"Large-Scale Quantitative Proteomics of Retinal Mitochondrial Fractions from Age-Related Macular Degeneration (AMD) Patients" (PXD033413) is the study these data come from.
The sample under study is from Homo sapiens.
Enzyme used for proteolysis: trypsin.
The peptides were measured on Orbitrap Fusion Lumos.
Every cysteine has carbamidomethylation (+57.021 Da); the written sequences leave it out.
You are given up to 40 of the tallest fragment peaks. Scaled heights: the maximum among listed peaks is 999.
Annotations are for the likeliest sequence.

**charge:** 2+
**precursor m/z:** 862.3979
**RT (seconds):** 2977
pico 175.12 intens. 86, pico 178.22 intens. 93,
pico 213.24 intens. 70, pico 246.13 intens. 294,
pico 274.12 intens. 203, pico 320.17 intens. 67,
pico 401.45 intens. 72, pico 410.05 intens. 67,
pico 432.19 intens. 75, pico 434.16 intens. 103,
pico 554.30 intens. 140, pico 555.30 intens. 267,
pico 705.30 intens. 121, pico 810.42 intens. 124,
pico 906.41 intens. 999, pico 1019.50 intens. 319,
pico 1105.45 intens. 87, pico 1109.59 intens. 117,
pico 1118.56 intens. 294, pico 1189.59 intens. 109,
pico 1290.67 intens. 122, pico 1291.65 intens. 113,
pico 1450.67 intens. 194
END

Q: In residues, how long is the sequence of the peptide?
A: The peptide is 15 residues long.

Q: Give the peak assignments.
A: 175.12 is y1, 246.13 is a2, 274.12 is b2, 432.19 is internal CTAV, 434.16 is b3, 705.30 is b6, 906.41 is y8, 1019.50 is y9, 1118.56 is y10, 1189.59 is y11, 1290.67 is y12, 1450.67 is y13

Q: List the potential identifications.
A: CICTAVIPAQSTCSR - 99%